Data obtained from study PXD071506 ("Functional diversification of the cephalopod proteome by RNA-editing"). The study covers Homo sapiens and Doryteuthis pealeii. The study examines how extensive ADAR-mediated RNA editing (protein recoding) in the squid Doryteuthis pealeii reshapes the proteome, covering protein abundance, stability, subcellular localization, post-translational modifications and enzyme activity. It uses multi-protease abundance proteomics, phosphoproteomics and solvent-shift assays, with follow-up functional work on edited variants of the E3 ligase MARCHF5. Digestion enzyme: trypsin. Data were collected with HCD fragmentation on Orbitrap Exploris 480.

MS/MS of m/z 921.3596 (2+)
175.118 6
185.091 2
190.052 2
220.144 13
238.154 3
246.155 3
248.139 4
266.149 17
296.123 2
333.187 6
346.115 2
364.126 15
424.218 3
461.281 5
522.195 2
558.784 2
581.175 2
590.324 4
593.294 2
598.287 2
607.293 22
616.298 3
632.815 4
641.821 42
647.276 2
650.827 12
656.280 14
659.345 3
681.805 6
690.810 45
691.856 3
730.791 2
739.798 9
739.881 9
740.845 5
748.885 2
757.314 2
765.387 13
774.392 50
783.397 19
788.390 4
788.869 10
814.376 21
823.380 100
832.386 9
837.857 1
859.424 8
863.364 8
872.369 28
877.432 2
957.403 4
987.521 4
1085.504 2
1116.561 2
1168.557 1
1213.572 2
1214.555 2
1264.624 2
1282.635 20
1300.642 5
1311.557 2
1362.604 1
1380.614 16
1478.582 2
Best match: S[Phospho]PVPS[Phospho]EKAES[Phospho]EKSAR
Confidence in the match: almost certain
Monoisotopic mass: 1840.7047 Da
Explained intensity: 33%
Protein: Neurofilament protein (NF220, Q25388)
Measured neutral mass: 1840.705 Da
Order not shown by the fragments: P2-V3, P4-E6, A8-S10
Matched peaks:
175.12: y1
246.16: y2
333.19: y3
461.28: y4
590.32: y5
957.40: y8
1085.50: y9
1478.58: y12
739.80: y12^2
837.86: y14^2
364.13: b3
659.35: y6-98
788.39: y7-98
859.42: y8-98
987.52: y9-98
1116.56: y10-98
558.78: y10-98^2
1380.61: y12-98
690.81: y12-98^2
730.79: y12-18^2
788.87: y14-98^2
266.15: b3-98
346.12: b3-18
872.37: precursor-98^2
522.20: internal PS[Phospho]EK